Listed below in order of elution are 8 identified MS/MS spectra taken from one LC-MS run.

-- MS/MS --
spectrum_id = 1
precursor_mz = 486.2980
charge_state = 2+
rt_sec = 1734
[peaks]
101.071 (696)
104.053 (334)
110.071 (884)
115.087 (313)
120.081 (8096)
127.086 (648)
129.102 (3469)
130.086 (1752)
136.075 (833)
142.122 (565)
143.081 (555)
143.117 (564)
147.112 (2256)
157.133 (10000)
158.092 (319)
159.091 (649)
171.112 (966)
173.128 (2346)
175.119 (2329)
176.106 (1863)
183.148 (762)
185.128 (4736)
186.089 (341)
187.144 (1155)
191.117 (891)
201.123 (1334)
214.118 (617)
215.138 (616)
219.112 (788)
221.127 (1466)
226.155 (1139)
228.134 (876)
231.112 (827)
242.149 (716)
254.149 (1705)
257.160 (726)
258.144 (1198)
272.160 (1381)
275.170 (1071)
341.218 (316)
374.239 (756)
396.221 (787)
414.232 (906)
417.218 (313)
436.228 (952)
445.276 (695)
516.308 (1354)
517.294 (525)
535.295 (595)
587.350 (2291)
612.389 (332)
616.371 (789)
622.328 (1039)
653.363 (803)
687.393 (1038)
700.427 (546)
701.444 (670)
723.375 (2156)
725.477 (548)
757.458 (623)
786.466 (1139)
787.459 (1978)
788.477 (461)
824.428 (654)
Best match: ALSLAAAVQK
Confidence in the match: 0.99
Not ruled out: none in contention
Intensity explained: 45%
Fragment ions: y1+ 147.11 | y2+ 275.17 | y3+ 374.24 | y4+ 445.28 | y5+ 516.31 | y6+ 587.35 | y7+ 700.43 | y8+ 787.46 | b2+ 185.13 | b3+ 272.16 | y1-H2O+ 129.10 | y1-NH3+ 130.09 | y2-H2O+ 257.16 | y2-NH3+ 258.14 | b3-H2O+ 254.15 | a2+ 157.13 | AAA internal 214.12 | AAV internal 242.15 | imm Q 101.07

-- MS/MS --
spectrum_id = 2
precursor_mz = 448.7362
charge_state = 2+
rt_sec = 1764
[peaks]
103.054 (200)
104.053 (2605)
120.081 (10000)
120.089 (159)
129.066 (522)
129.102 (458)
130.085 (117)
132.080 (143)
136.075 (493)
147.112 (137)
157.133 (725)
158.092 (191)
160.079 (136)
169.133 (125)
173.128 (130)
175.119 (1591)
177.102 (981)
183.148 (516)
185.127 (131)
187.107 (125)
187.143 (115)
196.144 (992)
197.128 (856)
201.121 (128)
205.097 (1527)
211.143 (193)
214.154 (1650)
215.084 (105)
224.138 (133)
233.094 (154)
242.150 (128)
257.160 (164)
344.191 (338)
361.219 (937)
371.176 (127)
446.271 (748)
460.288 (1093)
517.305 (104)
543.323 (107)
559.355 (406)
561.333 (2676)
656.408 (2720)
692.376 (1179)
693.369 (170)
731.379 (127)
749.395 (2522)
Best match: FGMTVSVR
Confidence in the match: 0.95
Not ruled out: none in contention
Intensity explained: 69%
Fragment ions: y1+ 175.12 | y3+ 361.22 | y4+ 460.29 | y5+ 561.33 | y6+ 692.38 | y7+ 749.40 | b2+ 205.10 | y1-NH3+ 158.09 | y2-NH3+ 257.16 | y3-NH3+ 344.19 | y5-H2O+ 543.32 | y7-H2O+ 731.38 | a2+ 177.10 | TV-CO internal 173.13 | VS internal 187.11 | TV internal 201.12 | MT-H2O internal 215.08 | MT internal 233.09 | imm M 104.05 | imm F 120.08

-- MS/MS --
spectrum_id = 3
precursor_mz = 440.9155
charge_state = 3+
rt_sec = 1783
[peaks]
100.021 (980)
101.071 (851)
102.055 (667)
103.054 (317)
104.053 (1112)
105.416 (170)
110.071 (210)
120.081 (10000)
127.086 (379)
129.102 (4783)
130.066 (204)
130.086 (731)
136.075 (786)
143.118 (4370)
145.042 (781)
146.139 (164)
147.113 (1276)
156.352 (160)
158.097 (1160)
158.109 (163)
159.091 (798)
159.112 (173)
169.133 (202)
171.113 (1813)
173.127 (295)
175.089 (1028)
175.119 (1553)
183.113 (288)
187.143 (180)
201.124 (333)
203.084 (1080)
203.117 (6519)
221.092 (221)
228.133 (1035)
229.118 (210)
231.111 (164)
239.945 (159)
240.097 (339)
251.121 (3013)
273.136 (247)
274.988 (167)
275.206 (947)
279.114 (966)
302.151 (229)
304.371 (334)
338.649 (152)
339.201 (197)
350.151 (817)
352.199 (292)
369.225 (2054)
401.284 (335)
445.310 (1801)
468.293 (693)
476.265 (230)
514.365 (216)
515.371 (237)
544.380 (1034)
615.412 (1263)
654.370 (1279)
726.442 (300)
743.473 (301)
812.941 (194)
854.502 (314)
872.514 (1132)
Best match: FMAVEQAVGLKK
Confidence in the match: 0.99
Not ruled out: none in contention
Intensity explained: 51%
Fragment ions: y1+ 147.11 | y2+ 275.21 | y4+ 445.31 | y5+ 544.38 | y6+ 615.41 | y7+ 743.47 | y8+ 872.51 | b2+ 279.11 | b3+ 350.15 | y1-H2O+ 129.10 | y1-NH3+ 130.09 | y7-NH3+ 726.44 | y8-H2O+ 854.50 | a2+ 251.12 | AVG internal 228.13 | MAV internal 302.15 | imm Q 101.07 | imm E 102.06 | imm M 104.05 | imm F 120.08

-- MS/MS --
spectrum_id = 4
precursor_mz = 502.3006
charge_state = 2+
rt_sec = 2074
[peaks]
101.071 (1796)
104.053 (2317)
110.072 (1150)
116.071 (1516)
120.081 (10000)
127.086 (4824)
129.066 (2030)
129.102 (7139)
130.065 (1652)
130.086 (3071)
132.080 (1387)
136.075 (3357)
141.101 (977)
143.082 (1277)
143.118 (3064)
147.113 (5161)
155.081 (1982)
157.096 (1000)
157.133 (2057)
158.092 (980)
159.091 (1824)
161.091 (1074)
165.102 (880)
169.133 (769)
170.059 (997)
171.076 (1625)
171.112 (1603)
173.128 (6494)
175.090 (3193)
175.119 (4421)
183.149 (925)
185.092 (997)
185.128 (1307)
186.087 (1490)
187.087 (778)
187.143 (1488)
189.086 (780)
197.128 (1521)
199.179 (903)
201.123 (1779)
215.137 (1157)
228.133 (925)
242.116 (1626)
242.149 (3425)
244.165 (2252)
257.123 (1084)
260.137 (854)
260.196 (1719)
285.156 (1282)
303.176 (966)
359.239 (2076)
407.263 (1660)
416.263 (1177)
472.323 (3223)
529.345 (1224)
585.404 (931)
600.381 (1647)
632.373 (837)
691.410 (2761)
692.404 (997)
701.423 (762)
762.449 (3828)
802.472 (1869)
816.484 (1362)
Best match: AGLAGQVFLK
Confidence in the match: 0.90
Not ruled out: none in contention
Intensity explained: 34%
Fragment ions: y1+ 147.11 | y2+ 260.20 | y3+ 407.26 | y6+ 691.41 | y7+ 762.45 | b2+ 129.07 | b3+ 242.15 | y1-H2O+ 129.10 | y1-NH3+ 130.09 | a2+ 101.07 | AGQ internal 257.12 | GQV internal 285.16 | imm F 120.08

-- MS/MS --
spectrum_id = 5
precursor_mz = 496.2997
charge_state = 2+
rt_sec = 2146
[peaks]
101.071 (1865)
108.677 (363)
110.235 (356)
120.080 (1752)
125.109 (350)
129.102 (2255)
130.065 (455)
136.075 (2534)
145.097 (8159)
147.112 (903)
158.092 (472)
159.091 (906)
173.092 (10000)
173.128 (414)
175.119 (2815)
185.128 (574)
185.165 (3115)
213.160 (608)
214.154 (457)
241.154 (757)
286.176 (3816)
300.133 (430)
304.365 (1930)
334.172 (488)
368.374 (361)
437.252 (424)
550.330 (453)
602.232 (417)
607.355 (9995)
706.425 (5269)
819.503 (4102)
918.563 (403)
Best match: TALVGIYVR
Confidence in the match: 0.98
Not ruled out: none in contention
Intensity explained: 78%
Fragment ions: y1+ 175.12 | y3+ 437.25 | y4+ 550.33 | y5+ 607.36 | y6+ 706.43 | y7+ 819.50 | b2+ 173.09 | b3+ 286.18 | y1-NH3+ 158.09 | a2+ 145.10 | AL internal 185.13 | LV-CO internal 185.17 | LV internal 213.16 | imm Y 136.08

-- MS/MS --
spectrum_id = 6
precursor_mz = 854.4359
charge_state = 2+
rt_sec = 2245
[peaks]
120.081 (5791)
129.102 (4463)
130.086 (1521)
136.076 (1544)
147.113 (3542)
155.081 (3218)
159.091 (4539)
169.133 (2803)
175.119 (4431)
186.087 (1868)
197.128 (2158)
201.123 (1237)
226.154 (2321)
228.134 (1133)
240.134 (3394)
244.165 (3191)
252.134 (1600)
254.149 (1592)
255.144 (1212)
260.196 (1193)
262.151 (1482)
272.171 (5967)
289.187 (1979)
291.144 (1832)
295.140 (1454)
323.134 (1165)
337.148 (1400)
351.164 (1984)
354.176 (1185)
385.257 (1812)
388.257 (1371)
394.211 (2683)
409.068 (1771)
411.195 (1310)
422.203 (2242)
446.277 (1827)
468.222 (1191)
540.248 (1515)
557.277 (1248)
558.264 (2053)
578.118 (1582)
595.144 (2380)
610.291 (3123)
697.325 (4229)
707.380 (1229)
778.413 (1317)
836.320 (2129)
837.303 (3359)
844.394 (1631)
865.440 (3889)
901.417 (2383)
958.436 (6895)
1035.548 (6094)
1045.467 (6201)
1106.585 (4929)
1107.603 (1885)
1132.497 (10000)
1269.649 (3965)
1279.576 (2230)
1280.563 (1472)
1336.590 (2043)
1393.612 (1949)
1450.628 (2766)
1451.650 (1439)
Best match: ANGPVYAGLSASTMVAAK
Confidence in the match: 0.99
Not ruled out: none in contention
Intensity explained: 26%
Fragment ions: y1+ 147.11 | y3+ 289.19 | y4+ 388.26 | y7+ 707.38 | y8+ 778.41 | y9+ 865.44 | y11+ 1035.55 | y12+ 1106.59 | y13+ 1269.65 | b2+ 186.09 | y1-H2O+ 129.10 | y1-NH3+ 130.09 | y2-NH3+ 201.12 | b4-NH3+ 323.13 | b5-NH3+ 422.20 | GPV internal 254.15 | imm Y 136.08

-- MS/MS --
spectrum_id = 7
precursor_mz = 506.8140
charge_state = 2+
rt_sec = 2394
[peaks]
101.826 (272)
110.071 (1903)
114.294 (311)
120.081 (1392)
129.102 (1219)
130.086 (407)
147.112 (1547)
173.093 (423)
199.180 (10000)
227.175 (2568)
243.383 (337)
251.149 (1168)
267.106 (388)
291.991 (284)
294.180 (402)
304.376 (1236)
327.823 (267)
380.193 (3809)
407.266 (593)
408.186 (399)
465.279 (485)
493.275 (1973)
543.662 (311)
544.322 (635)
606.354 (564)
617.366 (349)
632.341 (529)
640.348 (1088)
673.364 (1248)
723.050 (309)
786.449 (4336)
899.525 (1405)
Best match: IILEHLFK
Confidence in the match: 0.99
Not ruled out: none in contention
Intensity explained: 84%
Fragment ions: y1+ 147.11 | y2+ 294.18 | y3+ 407.27 | y4+ 544.32 | y5+ 673.36 | y6+ 786.45 | y7+ 899.53 | b2+ 227.18 | b5+ 606.35 | y1-H2O+ 129.10 | y1-NH3+ 130.09 | a2+ 199.18 | HL internal 251.15 | EH internal 267.11 | LEH internal 380.19 | ILEH internal 493.28 | imm H 110.07 | imm F 120.08

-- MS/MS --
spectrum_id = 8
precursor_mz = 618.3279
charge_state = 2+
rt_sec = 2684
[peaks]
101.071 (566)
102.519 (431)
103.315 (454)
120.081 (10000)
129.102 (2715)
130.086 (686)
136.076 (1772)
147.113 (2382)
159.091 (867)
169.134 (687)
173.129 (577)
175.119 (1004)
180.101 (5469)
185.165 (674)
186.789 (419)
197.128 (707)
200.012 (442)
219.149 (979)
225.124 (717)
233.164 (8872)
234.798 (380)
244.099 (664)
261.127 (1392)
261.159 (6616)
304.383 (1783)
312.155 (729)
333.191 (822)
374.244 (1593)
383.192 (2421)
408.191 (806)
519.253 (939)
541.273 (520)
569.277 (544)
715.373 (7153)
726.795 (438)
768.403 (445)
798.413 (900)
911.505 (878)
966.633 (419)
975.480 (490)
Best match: IFLM(ox)PVDAWK
Confidence in the match: 0.90
Not ruled out: none in contention
Intensity explained: 72%
Fragment ions: y1+ 147.11 | y2+ 333.19 | y4+ 519.25 | y6+ 715.37 | y8+ 975.48 | b2+ 261.16 | b3+ 374.24 | y1-H2O+ 129.10 | y1-NH3+ 130.09 | y7-CH4SO+ 798.41 | a2+ 233.16 | PV-CO internal 169.13 | PV internal 197.13 | LM(ox) internal 261.13 | PVD internal 312.16 | PVDA internal 383.19 | FLM(ox) internal 408.19 | imm F 120.08 | imm W 159.09

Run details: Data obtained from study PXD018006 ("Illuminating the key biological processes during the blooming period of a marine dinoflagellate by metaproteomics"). The material is from Prorocentrum donghaiense. Sample details: material: cells (field phytoplankton); setting: coastal sea, dinoflagellate bloom area; extract: tryptic peptides, high-pH reversed-phase fraction. Digestion of the proteins employed trypsin. MS2 spectra: HCD, acquired on Q Exactive HF.